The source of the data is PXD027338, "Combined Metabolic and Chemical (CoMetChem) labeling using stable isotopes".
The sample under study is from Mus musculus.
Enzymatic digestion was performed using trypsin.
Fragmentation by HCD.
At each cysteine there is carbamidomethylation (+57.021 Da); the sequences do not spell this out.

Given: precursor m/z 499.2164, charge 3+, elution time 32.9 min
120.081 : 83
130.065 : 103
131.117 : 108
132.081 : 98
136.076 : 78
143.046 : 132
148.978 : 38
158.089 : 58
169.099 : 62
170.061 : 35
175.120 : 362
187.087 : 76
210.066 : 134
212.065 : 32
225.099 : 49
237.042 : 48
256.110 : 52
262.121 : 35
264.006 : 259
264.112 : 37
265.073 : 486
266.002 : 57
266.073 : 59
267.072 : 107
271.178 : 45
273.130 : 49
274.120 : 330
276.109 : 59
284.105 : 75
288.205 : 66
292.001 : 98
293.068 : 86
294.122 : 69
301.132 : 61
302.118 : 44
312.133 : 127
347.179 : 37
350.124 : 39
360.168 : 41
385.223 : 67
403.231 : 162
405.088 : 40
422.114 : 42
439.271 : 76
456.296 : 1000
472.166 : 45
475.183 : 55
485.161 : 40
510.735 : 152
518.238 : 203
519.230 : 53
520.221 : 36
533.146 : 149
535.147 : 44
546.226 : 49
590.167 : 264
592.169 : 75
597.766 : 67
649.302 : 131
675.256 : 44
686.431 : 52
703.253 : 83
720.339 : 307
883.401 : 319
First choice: DWSSHYAMDLDR, very strong, 98%
Chemical formula: C64H90N18O22S | Calculated monoisotopic mass: 1494.6198 Da | Mass error: +5.1 ppm | Backbone bonds with an ion: 7 of 11 | Organism: Mus musculus | Measured neutral mass: 1494.627 Da | Order taken from the database: D1-W2, M8-D9, L10-D11
Peak identities:
175.12 → y1
274.12 → a2
883.40 → y7
720.34 → y6
403.23 → y3
510.74 → y8++
649.30 → y5
312.13 → int. SSH
136.08 → imm(Y)
284.11 → b2-H2O
294.12 → int. SSH-H2O
385.22 → y3-H2O
597.77 → y10++
302.12 → b2